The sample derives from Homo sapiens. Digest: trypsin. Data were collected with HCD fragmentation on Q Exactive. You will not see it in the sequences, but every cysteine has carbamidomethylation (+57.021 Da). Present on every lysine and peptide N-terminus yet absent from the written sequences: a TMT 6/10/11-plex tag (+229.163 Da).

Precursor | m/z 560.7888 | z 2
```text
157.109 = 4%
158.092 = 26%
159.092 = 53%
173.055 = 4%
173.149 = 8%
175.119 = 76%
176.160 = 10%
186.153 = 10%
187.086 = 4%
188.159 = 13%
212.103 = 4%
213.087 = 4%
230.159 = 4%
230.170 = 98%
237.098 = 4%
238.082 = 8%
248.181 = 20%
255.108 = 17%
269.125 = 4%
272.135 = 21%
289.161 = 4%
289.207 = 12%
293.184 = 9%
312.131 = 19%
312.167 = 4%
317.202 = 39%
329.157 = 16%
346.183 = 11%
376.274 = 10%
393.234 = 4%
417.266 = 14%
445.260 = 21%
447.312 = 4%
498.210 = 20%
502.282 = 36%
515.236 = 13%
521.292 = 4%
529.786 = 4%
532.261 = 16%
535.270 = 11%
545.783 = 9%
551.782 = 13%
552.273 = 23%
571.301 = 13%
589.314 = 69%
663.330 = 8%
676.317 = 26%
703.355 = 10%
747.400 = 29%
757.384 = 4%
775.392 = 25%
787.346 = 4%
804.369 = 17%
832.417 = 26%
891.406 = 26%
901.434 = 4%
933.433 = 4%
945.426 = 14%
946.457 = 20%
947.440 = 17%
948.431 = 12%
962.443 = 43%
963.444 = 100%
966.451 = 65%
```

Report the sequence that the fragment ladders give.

The neutral mass is 1119.563 Da for the 2+ precursor at m/z 560.7888.

y ions, from the C-terminus, starting at water plus a proton (19.018):
y1 175.119: +156.101 = R
y2 289.161: +114.042 = N
y3 346.183: +57.022 = G
y4 532.261: +186.078 = W
y6 676.317: +144.056 = possibly G + S
y7 804.369: +128.052 = Q
Last y ion to whole peptide (MH+): 316.20 = S with the terminal +229.16

b series, read from the N-terminus, starting from a proton (1.007):
b1 317.202: +316.195 = S with the terminal +229.16
b2 445.260: +128.058 = Q
b3 502.282: +57.022 = G
b4 589.314: +87.032 = S
b5 775.392: +186.078 = W
b6 832.417: +57.025 = G
b7 946.457: +114.040 = N
From the end of the b ladder to the whole peptide (MH+, less water): 156.10 = R

It matches SQGSWGNR, which is 1119.562 Da by calculation.

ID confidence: secure
Matched peaks:
y1: 175.119
y2: 289.161
y3: 346.183
y4: 532.261
y6: 676.317
y7: 804.369
b1: 317.202
b2: 445.260
b3: 502.282
b4: 589.314
b5: 775.392
b6: 832.417
b7: 946.457
y1-18: 157.109
y1-17: 158.092
y2-17: 272.135
y3-17: 329.157
y4-17: 515.236
y7-17: 787.346
b4-18: 571.301
b5-18: 757.384
a1: 289.207
a2: 417.266
a5: 747.400
parent-18^2: 551.782
parent-17^2: 552.273
Imm-W: 159.092
tag ion: 230.170